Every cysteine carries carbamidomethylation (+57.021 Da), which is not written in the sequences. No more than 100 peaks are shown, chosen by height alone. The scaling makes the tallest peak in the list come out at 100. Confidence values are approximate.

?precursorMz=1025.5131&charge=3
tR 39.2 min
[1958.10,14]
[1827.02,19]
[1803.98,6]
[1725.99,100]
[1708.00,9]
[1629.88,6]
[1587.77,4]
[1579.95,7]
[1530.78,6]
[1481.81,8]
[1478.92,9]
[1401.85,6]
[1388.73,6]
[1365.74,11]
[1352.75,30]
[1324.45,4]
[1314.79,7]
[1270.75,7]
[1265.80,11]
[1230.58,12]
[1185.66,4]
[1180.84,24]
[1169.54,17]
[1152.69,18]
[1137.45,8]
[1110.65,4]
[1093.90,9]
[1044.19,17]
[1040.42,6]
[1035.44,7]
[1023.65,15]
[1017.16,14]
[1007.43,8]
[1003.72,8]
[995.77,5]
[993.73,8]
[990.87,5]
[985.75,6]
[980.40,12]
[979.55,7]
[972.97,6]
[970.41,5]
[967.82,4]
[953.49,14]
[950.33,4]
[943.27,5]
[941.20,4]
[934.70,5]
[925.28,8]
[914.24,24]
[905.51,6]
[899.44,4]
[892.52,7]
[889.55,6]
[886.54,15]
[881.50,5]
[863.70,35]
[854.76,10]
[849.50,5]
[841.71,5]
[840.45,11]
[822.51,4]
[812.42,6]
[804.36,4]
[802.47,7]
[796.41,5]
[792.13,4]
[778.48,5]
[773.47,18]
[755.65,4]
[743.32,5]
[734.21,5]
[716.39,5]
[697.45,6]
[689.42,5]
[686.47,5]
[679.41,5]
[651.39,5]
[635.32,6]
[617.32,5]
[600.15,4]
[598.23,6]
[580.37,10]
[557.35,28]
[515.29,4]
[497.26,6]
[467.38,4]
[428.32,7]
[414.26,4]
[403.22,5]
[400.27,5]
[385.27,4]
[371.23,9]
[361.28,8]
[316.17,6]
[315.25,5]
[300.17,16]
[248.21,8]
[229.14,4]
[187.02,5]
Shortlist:
* DAIAGSTVSSVEMTPFESIEHISEPVITK, probability 99%
Molecular formula: C134H216N32O48S
Monoisotopic mass: 3073.5165 Da
Mass error: +0.3 ppm
Cleavages seen: 22 of 28
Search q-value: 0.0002
Residues the ladder does not order: D1-A2, T7-V8, P15-F16, E20-H21, P25-V26, T28-K29
Fragment annotation: b2 = 187.02 | y2 = 248.21 | b3 = 300.17 | y3 = 361.28 | b4 = 371.23 | a5 = 400.27 | b5 = 428.32 | b6-H2O = 497.26 | b6 = 515.29 | y5 = 557.35 | b7-H2O = 598.23 | y6 = 686.47 | b8-H2O = 697.45 | y7 = 773.47 | b9 = 802.47 | y15++ = 863.70 | y8 = 886.54 | b10 = 889.55 | y16++ = 914.24 | y17++ = 979.55 | y18++ = 1044.19 | y19++ = 1093.90 | y10 = 1152.69 | y21++ = 1180.84 | b13-H2O or y22++ = 1230.58 | y11 = 1265.80 | y24++ = 1324.45 | y12 = 1352.75 | y13 = 1481.81 | y15 = 1725.99 | y16 = 1827.02 | y17 = 1958.10

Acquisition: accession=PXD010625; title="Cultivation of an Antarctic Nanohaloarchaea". Recorded for this sample: run type: fraction series; organism: Candidatus Nanohaloarchaeum antarcticus with Halorubrum lacusprofundi (enrichment co-culture); material: cells (whole cell protein extract); extract: SDS-PAGE gel slice, in-gel trypsin digest; fraction: gel slice 95-175 kDa. The peptides come from proteins digested with trypsin. Data acquired on Orbitrap Fusion Lumos. The fragment scans are low resolution (about ±0.5 m/z).